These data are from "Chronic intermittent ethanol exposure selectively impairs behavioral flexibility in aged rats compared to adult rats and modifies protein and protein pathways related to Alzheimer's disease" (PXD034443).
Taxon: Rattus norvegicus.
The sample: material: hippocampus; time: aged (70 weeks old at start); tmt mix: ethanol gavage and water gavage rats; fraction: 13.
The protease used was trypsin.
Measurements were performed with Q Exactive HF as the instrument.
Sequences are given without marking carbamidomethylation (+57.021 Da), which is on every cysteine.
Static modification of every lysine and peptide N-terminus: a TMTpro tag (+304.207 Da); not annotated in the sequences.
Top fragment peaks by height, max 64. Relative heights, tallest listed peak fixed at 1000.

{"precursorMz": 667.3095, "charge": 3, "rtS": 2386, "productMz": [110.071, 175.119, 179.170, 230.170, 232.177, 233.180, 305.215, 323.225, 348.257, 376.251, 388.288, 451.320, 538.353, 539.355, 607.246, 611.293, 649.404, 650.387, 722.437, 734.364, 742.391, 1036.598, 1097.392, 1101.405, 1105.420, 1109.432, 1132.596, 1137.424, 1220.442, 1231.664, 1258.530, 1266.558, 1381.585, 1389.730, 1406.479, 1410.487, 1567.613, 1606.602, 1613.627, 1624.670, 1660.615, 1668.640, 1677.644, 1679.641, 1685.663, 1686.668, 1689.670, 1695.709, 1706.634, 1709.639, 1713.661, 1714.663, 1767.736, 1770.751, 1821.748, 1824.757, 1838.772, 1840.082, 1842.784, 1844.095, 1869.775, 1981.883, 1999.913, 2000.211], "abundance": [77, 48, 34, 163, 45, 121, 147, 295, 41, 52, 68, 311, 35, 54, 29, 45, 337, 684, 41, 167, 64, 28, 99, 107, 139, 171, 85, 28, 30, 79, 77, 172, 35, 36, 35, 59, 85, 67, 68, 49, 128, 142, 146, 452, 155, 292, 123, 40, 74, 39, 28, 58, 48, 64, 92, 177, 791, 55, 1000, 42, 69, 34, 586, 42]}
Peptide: ANEDVCQDCMK plus a sodium ion in place of a proton (+21.982 Da), site not determined (possible, 40%); anything else (possible, 60%)
Neutral mass: 1998.907 Da
Peak assignments: 305.215 -> intact tag, 348.257 -> a1, 376.251 -> b1, 451.320 -> y1, 734.364 -> b4, 742.391 -> y3, 1258.530 -> b8, 1266.558 -> y7, 1381.585 -> y8, 1624.670 -> y10, 1999.913 -> parent